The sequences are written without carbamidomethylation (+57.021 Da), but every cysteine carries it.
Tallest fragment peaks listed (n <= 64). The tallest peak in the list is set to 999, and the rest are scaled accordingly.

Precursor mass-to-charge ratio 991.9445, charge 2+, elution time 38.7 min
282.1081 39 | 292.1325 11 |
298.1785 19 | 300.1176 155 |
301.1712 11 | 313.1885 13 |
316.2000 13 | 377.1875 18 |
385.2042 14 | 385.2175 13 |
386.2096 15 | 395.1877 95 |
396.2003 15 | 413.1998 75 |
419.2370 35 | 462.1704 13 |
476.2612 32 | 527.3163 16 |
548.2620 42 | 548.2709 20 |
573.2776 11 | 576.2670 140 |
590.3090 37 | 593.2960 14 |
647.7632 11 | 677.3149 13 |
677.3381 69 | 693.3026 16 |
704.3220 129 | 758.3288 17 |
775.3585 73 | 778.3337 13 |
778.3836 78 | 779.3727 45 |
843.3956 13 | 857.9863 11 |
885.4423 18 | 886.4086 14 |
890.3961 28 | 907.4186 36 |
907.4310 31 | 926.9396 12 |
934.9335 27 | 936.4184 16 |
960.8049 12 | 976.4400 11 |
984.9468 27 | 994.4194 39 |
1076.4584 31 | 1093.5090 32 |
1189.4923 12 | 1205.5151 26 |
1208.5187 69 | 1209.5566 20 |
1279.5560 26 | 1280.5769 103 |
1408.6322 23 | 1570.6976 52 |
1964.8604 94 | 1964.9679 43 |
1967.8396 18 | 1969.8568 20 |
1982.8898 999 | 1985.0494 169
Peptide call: DPSIYQADWETSGGGPFR
Match confidence: confident, 99%
Calculated monoisotopic mass: 1981.8806 Da | Precursor mass error: -3.1 ppm | Matched intensity: 69% | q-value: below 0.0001 | Source protein: L-lysine 6-oxidase (CCNA_00591, A0A0H3C436) | Taxon: Caulobacter vibrioides | Neutral mass: 1981.874 Da | Order not shown by the fragments: D1-S3, P16-R18
Fragment ions: 419.2370 is y3 | 476.2612 is y4 | 590.3090 is y6 | 677.3381 is y7 | 778.3836 is y8 | 907.4310 is y9 | 1093.5090 is y10 | 1208.5187 is y11 | 1279.5560 is y12 | 1570.6976 is y14 | 300.1176 is b3 | 413.1998 is b4 | 576.2670 is b5 | 704.3220 is b6 | 775.3585 is b7 | 890.3961 is b8 | 1076.4584 is b9 | 1205.5151 is b10 | 573.2776 is y6-NH3 | 282.1081 is b3-H2O | 395.1877 is b4-H2O | 758.3288 is b7-NH3 | 548.2709 is a5 | 1982.8898 is prec | 298.1785 is int(PSI)

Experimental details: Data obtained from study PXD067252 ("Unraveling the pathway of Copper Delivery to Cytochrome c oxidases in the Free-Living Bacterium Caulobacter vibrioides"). Sample from Caulobacter vibrioides NA1000. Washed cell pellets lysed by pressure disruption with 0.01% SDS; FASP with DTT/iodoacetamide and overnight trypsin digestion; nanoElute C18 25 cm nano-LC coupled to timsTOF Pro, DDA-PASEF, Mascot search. The sample: strain: NA1000; material: whole cells. Protease: trypsin. Run on timsTOF Pro.